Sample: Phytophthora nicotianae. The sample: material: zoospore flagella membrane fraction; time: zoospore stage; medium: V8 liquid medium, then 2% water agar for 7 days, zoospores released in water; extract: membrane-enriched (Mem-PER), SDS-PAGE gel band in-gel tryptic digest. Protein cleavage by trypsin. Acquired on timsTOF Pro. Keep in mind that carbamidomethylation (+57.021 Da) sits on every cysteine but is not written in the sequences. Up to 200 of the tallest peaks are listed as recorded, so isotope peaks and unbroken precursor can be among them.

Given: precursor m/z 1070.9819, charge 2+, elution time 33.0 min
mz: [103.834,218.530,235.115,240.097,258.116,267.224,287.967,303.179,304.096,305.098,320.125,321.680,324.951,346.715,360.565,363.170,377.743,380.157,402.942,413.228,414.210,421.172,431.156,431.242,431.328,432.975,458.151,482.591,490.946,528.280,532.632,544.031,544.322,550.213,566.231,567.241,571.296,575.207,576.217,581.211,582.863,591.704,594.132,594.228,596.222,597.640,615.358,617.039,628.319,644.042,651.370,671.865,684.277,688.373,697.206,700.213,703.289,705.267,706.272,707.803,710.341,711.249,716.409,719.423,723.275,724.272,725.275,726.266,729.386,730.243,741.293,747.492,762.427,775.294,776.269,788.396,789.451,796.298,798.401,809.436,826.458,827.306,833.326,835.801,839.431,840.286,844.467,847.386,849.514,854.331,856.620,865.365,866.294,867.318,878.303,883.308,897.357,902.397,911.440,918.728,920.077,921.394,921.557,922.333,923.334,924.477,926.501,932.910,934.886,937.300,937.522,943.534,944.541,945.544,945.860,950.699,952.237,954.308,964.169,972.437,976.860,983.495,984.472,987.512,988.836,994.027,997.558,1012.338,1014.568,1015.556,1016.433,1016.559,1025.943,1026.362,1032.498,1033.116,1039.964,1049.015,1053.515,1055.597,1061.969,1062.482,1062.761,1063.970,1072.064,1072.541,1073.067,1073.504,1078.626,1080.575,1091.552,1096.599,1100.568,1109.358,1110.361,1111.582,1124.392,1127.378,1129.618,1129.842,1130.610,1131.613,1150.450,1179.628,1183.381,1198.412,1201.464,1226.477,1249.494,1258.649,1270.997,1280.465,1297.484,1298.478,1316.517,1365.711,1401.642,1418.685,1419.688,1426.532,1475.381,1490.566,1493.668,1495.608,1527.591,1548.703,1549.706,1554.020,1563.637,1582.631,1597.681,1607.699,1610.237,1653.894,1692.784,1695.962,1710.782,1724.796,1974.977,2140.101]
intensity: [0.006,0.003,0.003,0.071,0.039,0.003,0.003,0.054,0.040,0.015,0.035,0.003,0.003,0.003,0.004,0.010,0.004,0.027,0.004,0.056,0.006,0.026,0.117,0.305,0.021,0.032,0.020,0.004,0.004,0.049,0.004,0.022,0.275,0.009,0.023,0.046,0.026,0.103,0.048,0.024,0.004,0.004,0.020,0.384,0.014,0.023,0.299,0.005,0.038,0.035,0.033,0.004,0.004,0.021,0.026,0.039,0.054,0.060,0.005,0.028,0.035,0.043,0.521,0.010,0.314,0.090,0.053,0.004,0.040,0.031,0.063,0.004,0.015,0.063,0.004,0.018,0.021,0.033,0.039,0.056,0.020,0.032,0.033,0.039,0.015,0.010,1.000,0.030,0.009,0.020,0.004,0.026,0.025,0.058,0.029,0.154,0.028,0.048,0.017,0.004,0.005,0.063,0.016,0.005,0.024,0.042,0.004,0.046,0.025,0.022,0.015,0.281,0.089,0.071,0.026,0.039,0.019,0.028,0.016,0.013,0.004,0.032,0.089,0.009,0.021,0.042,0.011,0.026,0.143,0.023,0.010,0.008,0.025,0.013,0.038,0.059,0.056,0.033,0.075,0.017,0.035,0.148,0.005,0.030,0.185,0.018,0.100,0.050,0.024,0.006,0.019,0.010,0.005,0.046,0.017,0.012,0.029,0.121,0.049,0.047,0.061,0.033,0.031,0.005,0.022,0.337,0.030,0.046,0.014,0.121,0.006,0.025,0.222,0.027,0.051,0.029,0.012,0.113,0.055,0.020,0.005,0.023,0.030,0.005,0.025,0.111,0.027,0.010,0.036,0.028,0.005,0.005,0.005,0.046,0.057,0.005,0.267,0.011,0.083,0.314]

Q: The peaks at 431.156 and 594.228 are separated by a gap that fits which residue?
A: Gap of 163.072 observed, consistent with residue mass 163.063 for tyrosine (Y).

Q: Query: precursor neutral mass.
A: 2139.949 Da. Working: subtract the proton mass 1.00728 from the m/z, then multiply by 2.

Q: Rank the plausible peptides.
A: [+42.0106]-MEQYECEDAVQTALQQR [fairly confident, 90%]

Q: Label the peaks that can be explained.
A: y7 844.467, y6 716.409, b4 594.228, b9 1198.412, b5 723.275, y3 431.242, y5 615.358, y8 943.534, y4 544.322, y14 1710.782, b10 1297.484, b6 883.308, precursor-NH3²⁺ 1062.482, y9 1014.568, y11 1258.649, b8 1127.378, b3 431.156, y12 1418.685, b5 M+1 724.272, y8 M+1 944.541, y8 M+2 945.544, b5-H2O 705.267, y14-H2O 1692.784, y3-H2O 413.228, y12 M+1 1419.688, y2 303.179, b5 M+2 725.275, y10 1129.618, b8-H2O 1109.358, precursor-H2O²⁺ 1061.969, y14-NH3²⁺ 847.386, b10 M+1 1298.478, internal EQY 421.172, b7 1012.338, b10-NH3 1280.465, a4 566.231, y7-H2O 826.458, b8-H2O M+1 1110.361, y12-NH3 1401.642, y10-H2O 1111.582, y9-NH3 997.558, y3-NH3 414.210, b5-H2O M+1 706.272, y8-NH3 926.501

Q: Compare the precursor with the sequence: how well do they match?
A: Since the calculated m/z is 1070.9673, the error works out to +13.6 ppm.

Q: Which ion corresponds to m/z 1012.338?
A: That's b7 at m/z 1012.338, in other words the first 7 residues (MEQYECE), charge 1+.

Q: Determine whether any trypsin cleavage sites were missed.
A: Zero.

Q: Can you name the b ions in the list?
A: b3, b4, b5, b6, b7, b8, b9 and b10.